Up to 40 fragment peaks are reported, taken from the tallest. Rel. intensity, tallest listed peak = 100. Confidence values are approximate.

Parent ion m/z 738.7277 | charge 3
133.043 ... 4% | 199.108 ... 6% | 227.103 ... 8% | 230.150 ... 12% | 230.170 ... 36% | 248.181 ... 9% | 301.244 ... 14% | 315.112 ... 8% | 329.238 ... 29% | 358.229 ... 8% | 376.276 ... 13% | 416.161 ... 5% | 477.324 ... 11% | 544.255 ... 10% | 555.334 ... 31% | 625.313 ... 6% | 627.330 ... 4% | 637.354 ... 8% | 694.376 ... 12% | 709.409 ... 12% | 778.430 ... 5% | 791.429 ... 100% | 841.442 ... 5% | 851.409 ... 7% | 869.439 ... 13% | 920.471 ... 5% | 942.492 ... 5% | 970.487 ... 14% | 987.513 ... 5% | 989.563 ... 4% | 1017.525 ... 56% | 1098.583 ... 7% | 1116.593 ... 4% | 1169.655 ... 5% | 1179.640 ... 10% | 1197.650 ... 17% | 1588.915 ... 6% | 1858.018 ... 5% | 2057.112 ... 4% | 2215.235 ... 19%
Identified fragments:
y1 +K[+229.1629]: 376.276
y2 +T: 477.324
y3 +C[+57.0215]: 637.354
y4 +G: 694.376
y5 +P: 791.429
y6 +E: 920.471
y7 +P: 1017.525
y8 +V: 1116.593
b8: 1098.583
b9 +V: 1197.650
b9-H2O: 1179.640
a9: 1169.655
int PE-CO: 199.108
int PE: 227.103
int PGC[+57.0215]: 315.112
int PGC[+57.0215]T: 416.161
C(cam) immonium: 133.043
cleaved tag: 230.170
Peptide call: VPEPGC[+57.0215]TK[+229.1629]VPEPGC[+57.0215]TK[+229.1629] (99%)
Mods: carbamidomethylation on C6, a TMT 6/10/11-plex tag on K8, carbamidomethylation on C14 and a TMT 6/10/11-plex tag on K16
Elemental formula: C90[13C]8H162N22[15N]2O29S2
Intensity explained: 58%
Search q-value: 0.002
Taxon: Homo sapiens

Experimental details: The sample analysed here came from Homo sapiens. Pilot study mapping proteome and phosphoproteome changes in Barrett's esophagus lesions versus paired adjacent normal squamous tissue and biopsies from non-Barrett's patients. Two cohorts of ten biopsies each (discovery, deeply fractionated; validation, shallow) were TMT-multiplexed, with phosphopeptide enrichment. Conditions of this sample: material: esophageal biopsy; multiplexed: Barrett's esophagus, paired adjacent normal and non-Barrett's control biopsies. The protease used was trypsin. MS instrument: Q Exactive HF-X. Fragment m/z values are singly charged equivalents where a charge could be assigned, and as recorded otherwise.